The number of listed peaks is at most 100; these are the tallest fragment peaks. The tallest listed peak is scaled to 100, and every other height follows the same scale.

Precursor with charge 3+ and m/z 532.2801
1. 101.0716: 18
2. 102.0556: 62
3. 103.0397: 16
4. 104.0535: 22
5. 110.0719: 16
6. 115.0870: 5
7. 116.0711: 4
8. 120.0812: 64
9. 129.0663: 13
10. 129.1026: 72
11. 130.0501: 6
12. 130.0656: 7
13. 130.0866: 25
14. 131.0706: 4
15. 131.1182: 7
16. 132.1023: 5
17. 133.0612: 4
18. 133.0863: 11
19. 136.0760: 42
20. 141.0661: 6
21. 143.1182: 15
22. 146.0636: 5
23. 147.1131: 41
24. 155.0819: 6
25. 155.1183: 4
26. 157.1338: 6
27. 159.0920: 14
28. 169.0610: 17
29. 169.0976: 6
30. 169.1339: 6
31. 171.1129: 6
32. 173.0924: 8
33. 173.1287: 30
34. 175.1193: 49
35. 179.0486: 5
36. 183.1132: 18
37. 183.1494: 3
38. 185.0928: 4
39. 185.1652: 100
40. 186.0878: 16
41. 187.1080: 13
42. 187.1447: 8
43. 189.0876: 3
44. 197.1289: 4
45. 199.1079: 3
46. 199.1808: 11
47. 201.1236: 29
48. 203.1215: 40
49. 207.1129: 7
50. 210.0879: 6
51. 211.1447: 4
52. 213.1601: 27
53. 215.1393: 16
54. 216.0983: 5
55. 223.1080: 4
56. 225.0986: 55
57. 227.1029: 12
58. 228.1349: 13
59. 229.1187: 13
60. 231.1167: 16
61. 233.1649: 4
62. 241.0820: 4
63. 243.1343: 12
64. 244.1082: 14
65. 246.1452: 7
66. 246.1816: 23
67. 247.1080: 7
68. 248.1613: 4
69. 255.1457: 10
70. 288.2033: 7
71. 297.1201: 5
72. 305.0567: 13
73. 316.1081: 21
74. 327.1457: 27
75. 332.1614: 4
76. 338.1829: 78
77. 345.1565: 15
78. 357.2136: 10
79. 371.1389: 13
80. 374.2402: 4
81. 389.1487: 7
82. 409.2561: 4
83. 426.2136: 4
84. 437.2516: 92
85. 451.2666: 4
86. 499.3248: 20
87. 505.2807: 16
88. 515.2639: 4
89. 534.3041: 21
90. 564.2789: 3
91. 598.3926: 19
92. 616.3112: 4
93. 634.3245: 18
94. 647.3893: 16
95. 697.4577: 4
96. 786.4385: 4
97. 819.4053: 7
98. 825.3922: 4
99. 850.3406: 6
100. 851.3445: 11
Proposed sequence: SHIVPLEGQEMQVK - high
Theoretical neutral mass: 1593.8185 Da
Error: -0.0 ppm
Bond coverage: 11 of 13
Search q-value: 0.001
Organism: Mus musculus
Observed mass: 1593.818 Da
Specificity: one end was not made by the enzyme
Residues whose order the peaks leave open: S1-H2, G8-Q9
Annotation:
mz,ion
101.0716,immonium Q
102.0556,immonium E
104.0535,immonium M
110.0719,immonium H
129.1026,y1-H2O
130.0866,y1-NH3
147.1131,y1
225.0986,b2
246.1816,y2
338.1829,b3
357.2136,y3-NH3
371.1389,internal QEM-H2O
374.2402,y3
389.1487,internal QEM
409.2561,a4
437.2516,b4
505.2807,y4
534.3041,b5
616.3112,y5-H2O
634.3245,y5
647.3893,b6
819.4053,y7

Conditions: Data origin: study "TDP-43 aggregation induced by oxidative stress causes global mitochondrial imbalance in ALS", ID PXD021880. Sample organism: Mus musculus. Protease used: trypsin. Data were collected on Q Exactive HF. These are deconvoluted peaks, so an ion of higher charge, the precursor included, can appear at its 1+ m/z.